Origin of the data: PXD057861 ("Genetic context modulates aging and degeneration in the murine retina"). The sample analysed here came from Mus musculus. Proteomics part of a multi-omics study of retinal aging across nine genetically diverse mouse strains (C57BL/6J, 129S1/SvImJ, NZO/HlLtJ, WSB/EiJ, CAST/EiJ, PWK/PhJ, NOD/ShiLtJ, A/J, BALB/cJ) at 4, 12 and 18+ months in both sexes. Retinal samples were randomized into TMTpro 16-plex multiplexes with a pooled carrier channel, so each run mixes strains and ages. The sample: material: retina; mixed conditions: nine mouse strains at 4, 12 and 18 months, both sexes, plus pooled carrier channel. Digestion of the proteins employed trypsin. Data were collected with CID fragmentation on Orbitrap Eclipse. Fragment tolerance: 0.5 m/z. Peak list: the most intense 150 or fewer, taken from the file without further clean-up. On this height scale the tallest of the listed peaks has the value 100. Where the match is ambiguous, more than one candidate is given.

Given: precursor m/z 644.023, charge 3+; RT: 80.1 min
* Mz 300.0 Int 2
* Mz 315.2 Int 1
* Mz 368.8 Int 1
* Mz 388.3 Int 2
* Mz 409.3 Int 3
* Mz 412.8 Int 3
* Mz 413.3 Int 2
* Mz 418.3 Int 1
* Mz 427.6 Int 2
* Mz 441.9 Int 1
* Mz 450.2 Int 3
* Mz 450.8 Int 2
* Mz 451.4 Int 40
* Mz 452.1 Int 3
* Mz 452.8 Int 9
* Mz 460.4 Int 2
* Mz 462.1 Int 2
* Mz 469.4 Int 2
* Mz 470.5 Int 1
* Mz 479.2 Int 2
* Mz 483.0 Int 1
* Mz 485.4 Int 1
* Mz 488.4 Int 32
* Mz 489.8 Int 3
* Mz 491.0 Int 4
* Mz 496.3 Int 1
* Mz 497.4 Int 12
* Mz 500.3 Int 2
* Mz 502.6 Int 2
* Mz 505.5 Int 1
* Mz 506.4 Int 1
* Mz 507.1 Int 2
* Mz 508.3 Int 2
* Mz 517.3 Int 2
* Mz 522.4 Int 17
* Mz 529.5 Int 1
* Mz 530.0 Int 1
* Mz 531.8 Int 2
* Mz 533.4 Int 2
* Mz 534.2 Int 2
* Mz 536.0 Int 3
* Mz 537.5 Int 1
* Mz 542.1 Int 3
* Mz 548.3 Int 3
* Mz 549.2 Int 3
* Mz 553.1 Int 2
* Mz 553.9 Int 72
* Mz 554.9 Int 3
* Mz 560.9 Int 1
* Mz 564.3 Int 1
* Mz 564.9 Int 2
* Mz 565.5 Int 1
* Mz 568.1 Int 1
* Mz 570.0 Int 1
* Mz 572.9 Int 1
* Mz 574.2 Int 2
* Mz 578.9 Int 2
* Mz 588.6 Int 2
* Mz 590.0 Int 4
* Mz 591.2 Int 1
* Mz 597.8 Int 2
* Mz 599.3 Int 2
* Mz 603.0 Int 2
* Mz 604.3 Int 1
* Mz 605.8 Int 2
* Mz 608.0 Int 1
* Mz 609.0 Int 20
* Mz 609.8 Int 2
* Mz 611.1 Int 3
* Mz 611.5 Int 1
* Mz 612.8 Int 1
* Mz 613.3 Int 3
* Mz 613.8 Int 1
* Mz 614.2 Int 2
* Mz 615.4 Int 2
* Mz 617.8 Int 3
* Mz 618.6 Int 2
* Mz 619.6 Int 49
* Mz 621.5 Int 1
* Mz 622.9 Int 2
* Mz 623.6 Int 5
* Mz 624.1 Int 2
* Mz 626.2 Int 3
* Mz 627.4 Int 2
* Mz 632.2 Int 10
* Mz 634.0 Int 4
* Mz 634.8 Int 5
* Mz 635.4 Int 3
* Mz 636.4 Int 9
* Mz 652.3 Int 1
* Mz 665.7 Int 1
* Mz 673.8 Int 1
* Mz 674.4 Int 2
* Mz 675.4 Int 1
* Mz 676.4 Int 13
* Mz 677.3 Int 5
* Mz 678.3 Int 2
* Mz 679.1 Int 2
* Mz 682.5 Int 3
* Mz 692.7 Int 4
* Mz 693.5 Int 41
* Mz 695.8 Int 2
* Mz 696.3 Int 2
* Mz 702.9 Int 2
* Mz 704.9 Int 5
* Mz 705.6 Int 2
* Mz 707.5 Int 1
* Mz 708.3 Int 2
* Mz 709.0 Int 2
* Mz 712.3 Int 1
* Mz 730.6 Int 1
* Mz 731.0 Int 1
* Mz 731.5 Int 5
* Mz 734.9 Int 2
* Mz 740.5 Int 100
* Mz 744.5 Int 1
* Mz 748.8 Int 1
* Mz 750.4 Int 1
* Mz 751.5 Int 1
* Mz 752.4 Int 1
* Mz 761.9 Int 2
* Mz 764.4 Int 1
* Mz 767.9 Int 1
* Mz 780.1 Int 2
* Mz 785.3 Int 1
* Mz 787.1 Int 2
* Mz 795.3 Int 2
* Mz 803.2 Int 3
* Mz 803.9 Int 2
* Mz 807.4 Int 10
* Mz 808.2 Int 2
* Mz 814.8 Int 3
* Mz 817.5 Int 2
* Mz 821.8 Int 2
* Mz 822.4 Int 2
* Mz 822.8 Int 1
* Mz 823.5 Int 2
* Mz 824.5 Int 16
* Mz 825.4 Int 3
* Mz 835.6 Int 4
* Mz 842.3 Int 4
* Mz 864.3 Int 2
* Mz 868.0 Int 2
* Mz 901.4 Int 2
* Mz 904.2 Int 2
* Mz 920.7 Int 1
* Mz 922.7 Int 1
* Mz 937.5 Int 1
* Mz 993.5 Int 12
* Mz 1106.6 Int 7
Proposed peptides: {"(tmtpro)-GDLSSASAIMGNAK(tmtpro)": "99%"}
Calculated monoisotopic mass: 1929.0487 Da | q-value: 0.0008 | Stretches of unproven order: G1-A6, S7-A8
Peak assignments: y1 (451.4), y2 (522.4), y3 (636.4), y4 (693.5), y5 (824.5), y8++ (548.3), b6 (835.6), b8 (993.5), b8++ (497.4), b9 (1106.6), b9++ (553.9), b10++ (619.6), b13++ (740.5), y4-NH3 (676.4), b6-H2O (817.5), b7-H2O++ (452.8), b8-H2O++ (488.4), y5-NH3 or a6 (807.4), y5 M+1 (825.4)